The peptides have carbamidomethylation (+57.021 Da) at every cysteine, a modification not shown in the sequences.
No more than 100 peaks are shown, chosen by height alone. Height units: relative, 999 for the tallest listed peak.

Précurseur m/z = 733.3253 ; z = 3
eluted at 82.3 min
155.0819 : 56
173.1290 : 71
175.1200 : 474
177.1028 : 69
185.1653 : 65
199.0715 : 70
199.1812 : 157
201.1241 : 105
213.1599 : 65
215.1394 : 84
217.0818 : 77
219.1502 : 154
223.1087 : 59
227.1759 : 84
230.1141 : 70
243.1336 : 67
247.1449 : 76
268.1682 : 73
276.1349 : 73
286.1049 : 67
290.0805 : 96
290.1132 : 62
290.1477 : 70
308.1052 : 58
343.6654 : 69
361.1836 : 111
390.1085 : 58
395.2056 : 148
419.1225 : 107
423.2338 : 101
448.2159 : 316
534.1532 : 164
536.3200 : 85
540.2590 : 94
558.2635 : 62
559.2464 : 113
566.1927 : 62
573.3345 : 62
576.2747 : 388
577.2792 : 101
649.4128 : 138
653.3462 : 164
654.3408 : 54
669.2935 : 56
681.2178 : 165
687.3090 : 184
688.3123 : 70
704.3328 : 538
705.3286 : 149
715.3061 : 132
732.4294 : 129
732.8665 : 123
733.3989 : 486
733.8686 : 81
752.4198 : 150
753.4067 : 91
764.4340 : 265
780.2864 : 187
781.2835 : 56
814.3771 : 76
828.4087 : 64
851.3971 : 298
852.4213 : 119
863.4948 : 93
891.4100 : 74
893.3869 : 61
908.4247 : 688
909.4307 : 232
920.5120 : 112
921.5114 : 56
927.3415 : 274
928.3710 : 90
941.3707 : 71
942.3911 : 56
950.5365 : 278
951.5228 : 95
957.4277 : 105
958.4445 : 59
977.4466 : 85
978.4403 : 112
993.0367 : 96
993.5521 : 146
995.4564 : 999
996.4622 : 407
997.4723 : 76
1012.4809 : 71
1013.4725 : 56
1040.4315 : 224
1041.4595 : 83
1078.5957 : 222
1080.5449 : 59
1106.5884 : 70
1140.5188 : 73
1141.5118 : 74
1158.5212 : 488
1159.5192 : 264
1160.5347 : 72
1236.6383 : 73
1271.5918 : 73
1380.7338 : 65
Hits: {"VFCEEDFLYSGFQQSADR": "99%"}
Modified residues: only the fixed ones
Elemental formula: C97H136N24O33S
Calculated mass: 2196.9422 Da
Share of listed intensity explained: 53%
Cleavages seen: 13 of 17
Source protein: LIM domain-containing protein 1 (LIMD1, Q9UGP4)
Neutral mass: 2196.954 Da
Residues the ladder does not order: V1-F2, C3-D6
Marked peaks:
175.1200  y1
219.1502  a2
247.1449  b2
276.1349  int FQ
290.0805  int CE
290.1477  y2
308.1052  int FC
343.6654  y6-H2O^2
361.1836  y3
419.1225  int CEE
448.2159  y4
534.1532  int CEED
558.2635  y5-H2O
559.2464  y5-NH3
566.1927  int FCEE
576.2747  y5
577.2792  y5 isotope
687.3090  y6-NH3
688.3123  y6-NH3 isotope
704.3328  y6
780.2864  b6
781.2835  b6 isotope
851.3971  y7
908.4247  y8
909.4307  y8 isotope
977.4466  y9-H2O
978.4403  y9-NH3
995.4564  y9
996.4622  y9 isotope
997.4723  y9 2nd isotope
1040.4315  b8
1140.5188  y10-H2O
1158.5212  y10
1159.5192  y10 isotope
1271.5918  y11
Apparently also in the isolation window: DTSSSPTTGSTVQSVDLIFTR (3+, m/z 733.70): b2 217.0818, y3 423.2338, y4 536.3200, y6 764.4340, y7 863.4948, y8 950.5365, y9 1078.5957

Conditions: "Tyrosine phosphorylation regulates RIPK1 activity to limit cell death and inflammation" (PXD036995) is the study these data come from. The sample was prepared from Homo sapiens. Recorded for this sample: strain: HEK293T; material: cells; genotype: overexpression of Flag-tagged human RIPK1; treatment: anti-Flag pull-down of Flag-RIPK1; extract: anti-Flag immunoprecipitate, in-gel tryptic digest. Protease: trypsin. Instrument = Orbitrap Fusion; fragmentation = HCD.